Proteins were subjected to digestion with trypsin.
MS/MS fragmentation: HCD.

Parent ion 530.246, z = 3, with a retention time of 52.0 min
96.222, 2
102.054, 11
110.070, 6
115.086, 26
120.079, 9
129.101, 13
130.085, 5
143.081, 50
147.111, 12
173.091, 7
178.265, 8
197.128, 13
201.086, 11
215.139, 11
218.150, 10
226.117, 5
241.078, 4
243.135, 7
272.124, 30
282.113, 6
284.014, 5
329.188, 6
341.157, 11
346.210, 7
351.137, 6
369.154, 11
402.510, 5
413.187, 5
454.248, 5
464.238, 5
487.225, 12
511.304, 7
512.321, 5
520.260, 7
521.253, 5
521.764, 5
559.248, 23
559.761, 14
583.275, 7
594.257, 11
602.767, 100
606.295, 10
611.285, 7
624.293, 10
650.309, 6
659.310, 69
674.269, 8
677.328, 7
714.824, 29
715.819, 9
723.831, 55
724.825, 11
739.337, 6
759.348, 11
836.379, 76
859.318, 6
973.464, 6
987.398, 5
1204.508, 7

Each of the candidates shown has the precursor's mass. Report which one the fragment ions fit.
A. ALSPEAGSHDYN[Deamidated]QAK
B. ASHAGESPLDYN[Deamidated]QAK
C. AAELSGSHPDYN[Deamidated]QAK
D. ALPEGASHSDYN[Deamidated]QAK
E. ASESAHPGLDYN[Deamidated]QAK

Choose C, AAELSGSHPDYN[Deamidated]QAK.

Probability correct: 95%
Matched peaks:
y11²⁺: 602.767
y7: 836.379
y12²⁺: 659.310
y13²⁺: 723.831
b2: 143.081
b3: 272.124
y13-H2O²⁺: 714.824
a2: 115.086
y10²⁺: 559.248
y1-H2O: 129.101
y8²⁺: 487.225
y1: 147.111
Imm-E: 102.054
internal-EL-CO: 215.139
internal-AE: 201.086
internal-SGSH: 369.154
y14²⁺: 759.348
y11-NH3²⁺: 594.257
y5: 624.293
y2: 218.150
internal-AE-CO: 173.091
y3: 346.210
y11: 1204.508
internal-EL: 243.135
y12-H2O²⁺: 650.309
y3-NH3: 329.188
y6: 739.337
Imm-H: 110.070
y1-NH3: 130.085